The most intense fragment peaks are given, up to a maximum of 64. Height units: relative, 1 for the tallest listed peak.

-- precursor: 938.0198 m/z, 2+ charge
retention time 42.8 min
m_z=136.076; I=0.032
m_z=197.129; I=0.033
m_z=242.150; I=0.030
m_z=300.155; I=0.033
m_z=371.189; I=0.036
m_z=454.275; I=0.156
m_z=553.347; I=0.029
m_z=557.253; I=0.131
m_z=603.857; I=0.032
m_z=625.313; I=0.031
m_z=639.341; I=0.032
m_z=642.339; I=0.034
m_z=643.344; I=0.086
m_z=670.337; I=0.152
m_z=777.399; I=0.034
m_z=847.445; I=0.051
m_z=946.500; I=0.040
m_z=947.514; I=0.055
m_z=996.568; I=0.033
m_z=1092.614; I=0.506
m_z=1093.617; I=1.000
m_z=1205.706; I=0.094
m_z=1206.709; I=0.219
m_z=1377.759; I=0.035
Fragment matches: 454.275 -> y4 | 553.347 -> y5 +V | 1092.614 -> y12 | 1205.706 -> y13 +L | 242.150 -> b3 +AAV | 371.189 -> b4 +E | 557.253 -> b6 +EG | 670.337 -> b7 +I | 642.339 -> a7 | 300.155 -> int(AVE)
Best hit: AAVEEGILPGGGSALVHAVK
Reliability: 90%
Modified residues: none
Chemical formula: C83H139N23O26
Theoretical neutral mass: 1874.0262 Da
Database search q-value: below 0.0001
Protein: Chaperonin GroEL (groEL, A0A9R0U687)
Position in protein: 403-422
Organism: Amycolatopsis mediterranei
Neutral mass: 1874.025 Da

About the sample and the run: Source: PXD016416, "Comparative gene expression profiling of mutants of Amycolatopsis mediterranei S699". The sample comes from Amycolatopsis mediterranei S699. Sample conditions: material: cells. Proteolysis: trypsin. For these measurements the instrument was Q Exactive.